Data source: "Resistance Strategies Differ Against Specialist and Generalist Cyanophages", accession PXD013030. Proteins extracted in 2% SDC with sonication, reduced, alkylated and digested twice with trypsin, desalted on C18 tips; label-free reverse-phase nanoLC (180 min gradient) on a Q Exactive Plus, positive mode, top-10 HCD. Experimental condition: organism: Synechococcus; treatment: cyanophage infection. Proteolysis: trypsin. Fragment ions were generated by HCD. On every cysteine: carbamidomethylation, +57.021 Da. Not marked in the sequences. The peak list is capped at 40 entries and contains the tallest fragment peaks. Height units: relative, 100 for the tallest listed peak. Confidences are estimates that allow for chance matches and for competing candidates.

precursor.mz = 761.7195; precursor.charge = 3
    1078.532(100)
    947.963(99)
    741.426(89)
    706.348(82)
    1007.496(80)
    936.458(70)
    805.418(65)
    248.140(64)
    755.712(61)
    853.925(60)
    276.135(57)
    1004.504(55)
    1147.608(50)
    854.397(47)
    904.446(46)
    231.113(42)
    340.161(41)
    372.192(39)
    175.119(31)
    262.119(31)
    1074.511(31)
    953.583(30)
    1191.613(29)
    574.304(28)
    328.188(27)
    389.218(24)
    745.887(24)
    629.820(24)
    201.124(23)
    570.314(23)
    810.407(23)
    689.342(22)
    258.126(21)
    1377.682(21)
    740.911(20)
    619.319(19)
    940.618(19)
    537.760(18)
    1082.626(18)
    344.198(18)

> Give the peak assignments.
ion	m/z
y1	175.119
y5	619.319
y6	706.348
y7	805.418
y8	936.458
y9	1007.496
y10	1078.532
y11	1191.613
y13	1377.682
y13++	689.342
y14++	745.887
y15++	810.407
y16++	853.925
y17++	904.446
y18++	947.963
y19++	1004.504
b2	276.135
b3	389.218
b2-H2O	258.126
b3-NH3	372.192
b10-H2O	1074.511
a2	248.140
precursor-H2O+++	755.712
int IS	201.124

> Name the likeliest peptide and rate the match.
QFISTSEIDALAAMVSDSNKR
Estimated probability: 0.99

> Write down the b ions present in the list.
b2 and b3.

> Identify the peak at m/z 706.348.
The peak at m/z 706.348 is the ion y6, which here means the last 6 residues (SDSNKR), charge 1+.

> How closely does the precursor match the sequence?
Error +6.7 ppm vs. calculated m/z 761.7144.

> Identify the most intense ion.
The m/z 1078.532 peak is y10, meaning the last 10 residues (AAMVSDSNKR), charge 1+.